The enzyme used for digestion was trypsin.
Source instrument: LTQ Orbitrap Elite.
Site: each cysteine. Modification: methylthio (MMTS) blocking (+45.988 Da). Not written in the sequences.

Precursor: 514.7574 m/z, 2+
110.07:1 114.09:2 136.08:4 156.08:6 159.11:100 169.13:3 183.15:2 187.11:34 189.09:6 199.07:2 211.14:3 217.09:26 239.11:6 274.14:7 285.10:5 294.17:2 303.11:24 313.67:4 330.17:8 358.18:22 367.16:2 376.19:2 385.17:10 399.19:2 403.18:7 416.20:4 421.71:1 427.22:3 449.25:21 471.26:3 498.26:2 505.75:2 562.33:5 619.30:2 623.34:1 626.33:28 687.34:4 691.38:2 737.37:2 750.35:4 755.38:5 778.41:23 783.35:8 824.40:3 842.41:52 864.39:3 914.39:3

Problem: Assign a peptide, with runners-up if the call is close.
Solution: SVSELPIM[+15.9949]H
Confidence in the match: near certain

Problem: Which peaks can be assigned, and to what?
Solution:
y1: 156.08
y2: 303.11
y3: 416.20
y5: 626.33
y5^2: 313.67
y6: 755.38
y7: 842.41
y7^2: 421.71
b2: 187.11
b3: 274.14
b4: 403.18
y2-64: 239.11
y2-18: 285.10
y4-64: 449.25
y5-64: 562.33
y6-64: 691.38
y6-18: 737.37
y7-64: 778.41
y7-18: 824.40
b4-18: 385.17
b5-18: 498.26
a2: 159.11
precursor-18^2: 505.75
internal-SEL: 330.17
internal-PIM[+15.9949]: 358.18
internal-SELP: 427.22
internal-LPIM[+15.9949]: 471.26
H immonium: 110.07

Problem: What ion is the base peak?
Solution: The ion a2 accounts for m/z 159.11: the first 2 residues (SV), charge 1+, minus CO.

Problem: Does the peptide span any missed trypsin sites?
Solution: Zero missed sites.